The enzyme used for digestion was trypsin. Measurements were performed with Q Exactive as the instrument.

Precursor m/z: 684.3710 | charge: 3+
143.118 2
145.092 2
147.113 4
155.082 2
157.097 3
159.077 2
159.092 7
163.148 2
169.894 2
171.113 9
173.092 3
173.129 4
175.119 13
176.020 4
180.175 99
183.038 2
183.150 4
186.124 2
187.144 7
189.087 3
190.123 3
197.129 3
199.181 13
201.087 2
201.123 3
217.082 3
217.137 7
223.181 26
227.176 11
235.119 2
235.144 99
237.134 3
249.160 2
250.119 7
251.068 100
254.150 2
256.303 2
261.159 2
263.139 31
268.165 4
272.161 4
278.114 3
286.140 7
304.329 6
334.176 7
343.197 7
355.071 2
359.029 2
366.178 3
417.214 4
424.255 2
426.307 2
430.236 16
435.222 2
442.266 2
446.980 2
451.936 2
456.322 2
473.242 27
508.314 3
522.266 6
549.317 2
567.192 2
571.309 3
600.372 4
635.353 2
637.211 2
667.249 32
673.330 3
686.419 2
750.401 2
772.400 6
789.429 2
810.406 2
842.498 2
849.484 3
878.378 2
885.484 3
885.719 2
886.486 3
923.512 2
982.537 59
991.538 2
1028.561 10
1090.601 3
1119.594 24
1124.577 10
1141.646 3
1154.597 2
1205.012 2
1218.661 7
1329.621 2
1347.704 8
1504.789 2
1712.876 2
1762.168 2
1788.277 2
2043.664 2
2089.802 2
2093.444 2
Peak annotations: y1 +R (175.119); y5 (673.330); y6 +V (772.400); y7 +L (885.484); y8 +P (982.537); y9 +H (1119.594); y10 +V (1218.661); y11 +E (1347.704); b2 +YV (263.139); b3 +A (334.176); b4 +T (435.222); b4-H2O (417.214); a2 (235.144); int. VAT-H2O (254.150); int. VAT (272.161); int. GVE (286.140); int. ATLG (343.197); int. EVH (366.178); y7 isotope (886.486)
Assignment: YVATLGVEVHPLVFYTSR
Match probability: 99%
Formula: C97H147N23O26
Calculated mass: 2050.0888 Da
Precursor error: +1.2 ppm
Explained intensity: 35%
Bond coverage: 11 of 17
Observed mass: 2050.091 Da
Residues whose order the peaks leave open: Y1-V2, L5-V7, F14-S17